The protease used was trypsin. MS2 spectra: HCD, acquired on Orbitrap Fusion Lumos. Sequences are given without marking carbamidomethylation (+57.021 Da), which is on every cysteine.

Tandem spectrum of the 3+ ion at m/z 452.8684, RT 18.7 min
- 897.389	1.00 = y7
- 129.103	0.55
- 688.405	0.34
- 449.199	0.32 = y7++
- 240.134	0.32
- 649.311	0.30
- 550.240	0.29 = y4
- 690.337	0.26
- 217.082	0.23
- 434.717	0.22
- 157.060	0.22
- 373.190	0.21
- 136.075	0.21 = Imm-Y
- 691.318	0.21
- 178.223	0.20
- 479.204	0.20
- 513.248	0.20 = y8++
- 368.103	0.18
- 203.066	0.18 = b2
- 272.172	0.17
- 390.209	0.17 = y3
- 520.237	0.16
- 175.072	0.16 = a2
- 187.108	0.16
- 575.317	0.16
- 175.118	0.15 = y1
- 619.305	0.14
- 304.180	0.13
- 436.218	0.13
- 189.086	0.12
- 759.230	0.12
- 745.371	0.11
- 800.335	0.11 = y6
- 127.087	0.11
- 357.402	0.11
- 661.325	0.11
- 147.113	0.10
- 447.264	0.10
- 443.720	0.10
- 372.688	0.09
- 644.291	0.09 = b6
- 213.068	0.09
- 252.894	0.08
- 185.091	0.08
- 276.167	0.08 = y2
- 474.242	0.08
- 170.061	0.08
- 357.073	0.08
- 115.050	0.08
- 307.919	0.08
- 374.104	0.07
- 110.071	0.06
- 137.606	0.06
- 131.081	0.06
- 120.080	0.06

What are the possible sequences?
- SDEKPSYCNTR: 99%

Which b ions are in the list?
b2 and b6.

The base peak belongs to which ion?
m/z 897.389 is assigned as y7, that is, the last 7 residues (PSYCNTR), charge 1+.